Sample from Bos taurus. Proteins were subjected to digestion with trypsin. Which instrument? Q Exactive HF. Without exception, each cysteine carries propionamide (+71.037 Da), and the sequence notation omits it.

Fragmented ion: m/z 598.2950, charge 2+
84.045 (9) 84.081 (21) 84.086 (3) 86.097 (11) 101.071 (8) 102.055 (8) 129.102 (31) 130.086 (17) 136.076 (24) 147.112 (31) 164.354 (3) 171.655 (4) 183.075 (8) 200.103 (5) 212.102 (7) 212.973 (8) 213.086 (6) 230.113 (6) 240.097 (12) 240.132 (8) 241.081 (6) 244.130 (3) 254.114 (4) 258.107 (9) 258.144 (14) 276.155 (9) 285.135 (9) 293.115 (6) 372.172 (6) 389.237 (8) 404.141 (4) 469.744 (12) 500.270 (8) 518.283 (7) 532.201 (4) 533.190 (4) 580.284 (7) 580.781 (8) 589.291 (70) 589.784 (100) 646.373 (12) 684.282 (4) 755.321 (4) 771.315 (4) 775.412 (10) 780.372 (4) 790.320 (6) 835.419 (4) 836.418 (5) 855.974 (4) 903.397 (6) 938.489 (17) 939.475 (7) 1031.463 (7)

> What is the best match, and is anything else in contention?
QEYEKELEK
Certainty: firm
Could also be: none

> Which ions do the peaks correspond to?
imm E-H2O	84.045
imm K-NH3	84.081
imm L/I	86.097
a1	101.071
imm E	102.055
y1-H2O	129.102
y1-NH3	130.086
imm Y	136.076
y1	147.112
a2	230.113
b2-H2O	240.097
b2-NH3	241.081
b2	258.107
y2-H2O	258.144
y2	276.155
int EY	293.115
y3	389.237
b3-NH3	404.141
y7^2	469.744
y4-H2O	500.270
y4	518.283
b4-H2O	532.201
b4-NH3	533.190
p-H2O^2	589.291
p-NH3^2	589.784
y5	646.373
y6	775.412
b6-NH3	790.320
b7-NH3	903.397
y7	938.489
b8-H2O	1031.463

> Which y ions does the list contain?
y1, y2, y3, y4, y5, y6 and y7.

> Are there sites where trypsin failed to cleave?
Number missed: 1, directly after K5.